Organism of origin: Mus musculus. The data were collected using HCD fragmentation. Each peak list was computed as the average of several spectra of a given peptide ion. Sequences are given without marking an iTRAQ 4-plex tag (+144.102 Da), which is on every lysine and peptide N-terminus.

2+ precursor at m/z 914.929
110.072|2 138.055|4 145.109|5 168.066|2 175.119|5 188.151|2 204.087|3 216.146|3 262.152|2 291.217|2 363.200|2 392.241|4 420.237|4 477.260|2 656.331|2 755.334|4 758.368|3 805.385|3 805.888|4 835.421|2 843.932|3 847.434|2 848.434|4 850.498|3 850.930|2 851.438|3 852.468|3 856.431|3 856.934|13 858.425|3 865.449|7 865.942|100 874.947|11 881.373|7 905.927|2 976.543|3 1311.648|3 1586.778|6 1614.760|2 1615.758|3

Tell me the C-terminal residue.
R (arginine).

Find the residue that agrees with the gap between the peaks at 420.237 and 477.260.
They sit 57.023 apart, and that matches glycine (G) (residue mass 57.021).

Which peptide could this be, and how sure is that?
AGFGTKGS[Phospho]SSSMTSR, 0.90

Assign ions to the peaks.
tag ion (145.109), y(1) (175.119), a(1) (188.151), b(1) (216.146), y(2) (262.152), y(3) (363.200), a(3) (392.241), b(3) (420.237), b(4) (477.260), y(12)-H3PO4++ (656.331), y(7) (755.334), y(14)-H3PO4++ (758.368), b(6) (850.498), p-H3PO4++ (865.942), y(9)-H3PO4 (881.373), p-H2O++ (905.927), b(8)-H3PO4 (976.543), y(12)-H3PO4 (1311.648)

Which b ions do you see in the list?
b1, b3, b4 and b6.

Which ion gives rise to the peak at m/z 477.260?
m/z 477.260 is b(4): the first 4 residues (AGFG), charge 1+.